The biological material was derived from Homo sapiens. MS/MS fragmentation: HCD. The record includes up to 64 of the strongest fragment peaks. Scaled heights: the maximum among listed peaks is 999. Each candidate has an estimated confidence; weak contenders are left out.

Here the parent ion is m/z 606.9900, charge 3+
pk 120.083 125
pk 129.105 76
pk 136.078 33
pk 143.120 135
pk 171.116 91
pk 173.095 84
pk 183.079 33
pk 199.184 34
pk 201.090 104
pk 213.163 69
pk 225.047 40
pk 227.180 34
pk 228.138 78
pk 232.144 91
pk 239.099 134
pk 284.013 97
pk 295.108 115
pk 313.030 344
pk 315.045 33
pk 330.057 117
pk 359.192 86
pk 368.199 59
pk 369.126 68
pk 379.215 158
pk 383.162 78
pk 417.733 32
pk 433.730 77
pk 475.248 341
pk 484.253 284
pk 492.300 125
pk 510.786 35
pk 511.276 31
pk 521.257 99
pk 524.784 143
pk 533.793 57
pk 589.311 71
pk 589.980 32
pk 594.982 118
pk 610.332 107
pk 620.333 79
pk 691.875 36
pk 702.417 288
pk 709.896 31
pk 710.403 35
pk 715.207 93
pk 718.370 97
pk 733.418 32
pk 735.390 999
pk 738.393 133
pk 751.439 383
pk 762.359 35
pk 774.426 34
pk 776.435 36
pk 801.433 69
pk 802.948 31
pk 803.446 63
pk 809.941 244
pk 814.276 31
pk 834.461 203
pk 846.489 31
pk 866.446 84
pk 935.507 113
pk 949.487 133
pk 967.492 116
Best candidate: RM(ox)PKVQQTVQDLFGR
How sure: 90%
Mods: oxidation on M2 | Explained intensity: 28% | Bond coverage: 7 of 14 | Source protein: Stress-70 protein, mitochondrial (HSPA9, P38646) | Position in protein: 391-405 | Protein's organism: Homo sapiens | Precursor neutral mass: 1817.948 Da | Order not fixed by the main ion series: R1-P3, K4-Q7, Q10-D11, G14-R15
Fragment annotation:
* 120.083 = Imm-F
* 232.144 = y2
* 359.192 = y6-H2O²⁺
* 368.199 = y6²⁺
* 379.215 = y3
* 417.733 = y7²⁺
* 492.300 = y4
* 709.896 = y12²⁺
* 710.403 = y12²⁺ iso1
* 735.390 = y6
* 834.461 = y7
* 935.507 = y8